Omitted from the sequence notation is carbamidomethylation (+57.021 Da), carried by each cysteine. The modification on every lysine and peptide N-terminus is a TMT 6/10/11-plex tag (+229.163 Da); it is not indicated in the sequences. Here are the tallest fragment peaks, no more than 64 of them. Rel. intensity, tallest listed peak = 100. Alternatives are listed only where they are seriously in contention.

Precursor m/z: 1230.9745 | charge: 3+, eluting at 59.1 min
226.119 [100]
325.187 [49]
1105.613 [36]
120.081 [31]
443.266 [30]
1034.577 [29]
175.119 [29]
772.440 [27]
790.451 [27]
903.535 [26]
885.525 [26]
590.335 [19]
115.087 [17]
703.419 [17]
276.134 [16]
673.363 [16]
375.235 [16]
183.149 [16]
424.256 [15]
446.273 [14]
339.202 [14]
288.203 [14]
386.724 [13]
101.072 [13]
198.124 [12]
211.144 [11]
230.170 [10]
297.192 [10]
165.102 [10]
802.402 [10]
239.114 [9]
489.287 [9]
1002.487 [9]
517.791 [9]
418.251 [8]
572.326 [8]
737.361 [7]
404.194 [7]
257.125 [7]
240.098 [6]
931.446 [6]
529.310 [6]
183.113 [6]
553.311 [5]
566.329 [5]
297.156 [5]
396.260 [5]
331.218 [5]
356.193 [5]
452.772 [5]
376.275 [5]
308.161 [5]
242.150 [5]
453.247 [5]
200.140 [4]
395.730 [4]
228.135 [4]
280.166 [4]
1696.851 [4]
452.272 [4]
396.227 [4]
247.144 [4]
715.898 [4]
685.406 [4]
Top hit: TSATLSIMAPQVVFQQPLQNLQAEEGSM(+15.99)ASLR (0.90)
Modified residues: oxidation on M28 | Intensity explained: 82% | Bonds covered: 15 of 31 | Protein: Obscurin (Obscn, A2AAJ9) | Residues: 4824-4855 | Taxon: Mus musculus
Explained peaks:
226.119 [100] internal PQ
325.187 [49] internal PQV
1105.613 [36] b9+
120.081 [31] imm. F
443.266 [30] ?
1034.577 [29] b8+
175.119 [29] y1+
772.440 [27] b6-H2O+
790.451 [27] b6+
903.535 [26] b7+
885.525 [26] b7-H2O+
590.335 [19] b4+
115.087 [17] ?
703.419 [17] b5+
276.134 [16] internal FQ
673.363 [16] y7-CH4SO+
375.235 [16] y3+
183.149 [16] internal PL-CO
424.256 [15] internal PQVV
446.273 [14] y4+
339.202 [14] internal QPL
288.203 [14] y2+
386.724 [13] ?
101.072 [13] imm. Q
198.124 [12] internal PQ-CO
211.144 [11] internal PL
230.170 [10] intact tag
297.192 [10] ?
165.102 [10] ?
802.402 [10] y8-CH4SO+
239.114 [9] ?
489.287 [9] b3+
1002.487 [9] y10-CH4SO+
517.791 [9] ?
418.251 [8] b2+
572.326 [8] b4-H2O+
737.361 [7] y7+
404.194 [7] internal FQQ
257.125 [7] internal QQ
240.098 [6] ?
931.446 [6] y9-CH4SO+
529.310 [6] y5-CH4SO+
183.113 [6] ?
553.311 [5] ?
566.329 [5] internal PLQNL
297.156 [5] y5++
396.260 [5] ?
331.218 [5] b1+
356.193 [5] internal LQN
452.772 [5] ?
376.275 [5] ?
308.161 [5] ?
242.150 [5] internal LQ
453.247 [5] internal PLQN
200.140 [4] internal QV-CO
395.730 [4] ?
228.135 [4] internal QV
280.166 [4] ?
1696.851 [4] ?
452.272 [4] ?
396.227 [4] internal APQV
247.144 [4] internal VF
715.898 [4] ?
685.406 [4] b5-H2O+

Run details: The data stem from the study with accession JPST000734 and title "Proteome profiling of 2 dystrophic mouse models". In terms of species, the sample is from Mus musculus. Sample details: strain: C57BL/6 background; material: tibialis anterior muscle; health: mixed: healthy and Duchenne muscular dystrophy models; time: 16 weeks of age; multiplexed genotypes: wild type, mdx, mdx52 (3 mice each); fraction: IEF fraction 60. The protein sample was treated with trypsin for digestion. Mass spectrometer: Q Exactive. Fragmentation method: HCD.